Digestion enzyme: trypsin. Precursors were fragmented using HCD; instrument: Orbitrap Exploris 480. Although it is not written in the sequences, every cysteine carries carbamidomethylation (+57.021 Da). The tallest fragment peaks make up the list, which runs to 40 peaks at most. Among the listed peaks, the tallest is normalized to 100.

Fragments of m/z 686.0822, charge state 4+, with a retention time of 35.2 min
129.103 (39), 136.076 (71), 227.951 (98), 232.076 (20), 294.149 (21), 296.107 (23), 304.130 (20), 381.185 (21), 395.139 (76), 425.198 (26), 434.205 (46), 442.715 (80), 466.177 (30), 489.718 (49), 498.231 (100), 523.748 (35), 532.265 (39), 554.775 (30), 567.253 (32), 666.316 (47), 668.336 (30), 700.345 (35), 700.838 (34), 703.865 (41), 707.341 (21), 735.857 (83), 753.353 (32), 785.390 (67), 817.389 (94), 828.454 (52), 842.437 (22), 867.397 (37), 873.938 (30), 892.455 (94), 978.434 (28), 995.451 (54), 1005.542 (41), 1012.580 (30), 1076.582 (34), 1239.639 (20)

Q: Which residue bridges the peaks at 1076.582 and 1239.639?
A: The step is 163.057; tyrosine (Y) has residue mass 163.063 and matches it.

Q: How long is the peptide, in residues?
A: Number of residues: 24.

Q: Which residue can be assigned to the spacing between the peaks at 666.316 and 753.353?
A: The two peaks differ by 87.037; this matches serine (S), residue mass 87.032.

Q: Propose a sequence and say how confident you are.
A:
1. KDHADVSNQLYACYAIGKDVQAM(+15.99)K - 0.99

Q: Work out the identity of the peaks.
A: 129.10 y1-H2O | 136.08 imm. Y | 232.08 internal AC | 294.15 y2 | 381.19 b3 | 395.14 internal YAC | 425.20 b8-H2O++ | 434.21 b8++ | 466.18 internal ACYA | 489.72 b9-NH3++ | 498.23 b9++ | 554.78 b10++ | 567.25 b5 | 666.32 b6 | 668.34 y12-CH4SO++ | 700.35 y12++ | 707.34 y6 | 735.86 y13++ | 753.35 b7 | 785.39 y14-CH4SO++ | 817.39 y14++ | 828.45 y8-CH4SO | 867.40 b8 | 873.94 y15++ | 892.46 y8 | 978.43 b9-NH3 | 995.45 b9 | 1005.54 y9 | 1012.58 y10-CH4SO | 1076.58 y10 | 1239.64 y11

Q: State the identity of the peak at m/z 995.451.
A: m/z 995.451 represents b9, namely the first 9 residues (KDHADVSNQ), charge 1+.